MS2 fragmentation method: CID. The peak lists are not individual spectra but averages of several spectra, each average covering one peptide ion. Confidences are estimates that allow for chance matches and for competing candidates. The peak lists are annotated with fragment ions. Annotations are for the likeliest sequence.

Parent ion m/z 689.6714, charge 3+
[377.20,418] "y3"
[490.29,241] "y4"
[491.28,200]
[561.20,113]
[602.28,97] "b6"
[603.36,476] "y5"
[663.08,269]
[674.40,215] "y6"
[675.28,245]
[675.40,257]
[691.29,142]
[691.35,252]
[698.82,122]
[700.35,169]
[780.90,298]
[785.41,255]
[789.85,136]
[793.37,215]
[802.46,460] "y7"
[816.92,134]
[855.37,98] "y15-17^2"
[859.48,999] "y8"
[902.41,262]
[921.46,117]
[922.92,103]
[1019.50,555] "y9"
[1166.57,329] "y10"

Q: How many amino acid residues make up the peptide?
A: Residue count: 19.

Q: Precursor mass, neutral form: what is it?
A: It is 2065.992 Da, since (m/z − 1.00728) × 3 gives that value.

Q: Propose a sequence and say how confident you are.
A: GLVAC(cam)TGNQFC(cam)GQAIIETK (very high, 99%)

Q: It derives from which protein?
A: Ferredoxin--nitrite reductase, chloroplastic (NIR, P17847), residues 443 to 461.

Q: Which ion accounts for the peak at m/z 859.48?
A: Ion y8 is the peak at m/z 859.48: the last 8 residues (GQAIIETK), charge 1+.